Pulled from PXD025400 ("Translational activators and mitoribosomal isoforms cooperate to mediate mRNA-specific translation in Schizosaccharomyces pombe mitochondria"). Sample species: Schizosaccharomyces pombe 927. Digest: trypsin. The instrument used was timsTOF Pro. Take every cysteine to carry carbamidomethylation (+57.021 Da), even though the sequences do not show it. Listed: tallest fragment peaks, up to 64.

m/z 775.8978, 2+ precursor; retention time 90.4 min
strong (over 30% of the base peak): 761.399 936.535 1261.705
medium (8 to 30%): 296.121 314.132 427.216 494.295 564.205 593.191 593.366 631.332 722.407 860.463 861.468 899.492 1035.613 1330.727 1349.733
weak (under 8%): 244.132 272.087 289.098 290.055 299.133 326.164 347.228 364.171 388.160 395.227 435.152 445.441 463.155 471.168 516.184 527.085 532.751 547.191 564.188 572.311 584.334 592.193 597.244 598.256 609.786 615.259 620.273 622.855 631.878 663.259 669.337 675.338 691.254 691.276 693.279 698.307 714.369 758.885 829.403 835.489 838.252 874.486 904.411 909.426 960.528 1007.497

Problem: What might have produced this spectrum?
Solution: DSSPEVTLEVFSLK
Estimated confidence: high

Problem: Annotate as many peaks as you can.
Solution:
1261.705 y11
936.535 y8
1035.613 y9
722.407 y6
593.366 y5
1330.727 y12-H2O
494.295 y4
427.216 PEVT internal
314.132 SPE internal
296.121 SPE-H2O internal
272.087 b3-H2O
615.259 b6
835.489 y7
347.228 y3
597.244 b6-H2O

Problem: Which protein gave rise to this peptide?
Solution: Uncharacterized protein C1D4.02c (SPAC1D4.02c, Q10149), residues 73 to 86.

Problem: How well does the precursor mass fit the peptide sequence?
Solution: The expected m/z is 775.9011, making the error -4.2 ppm.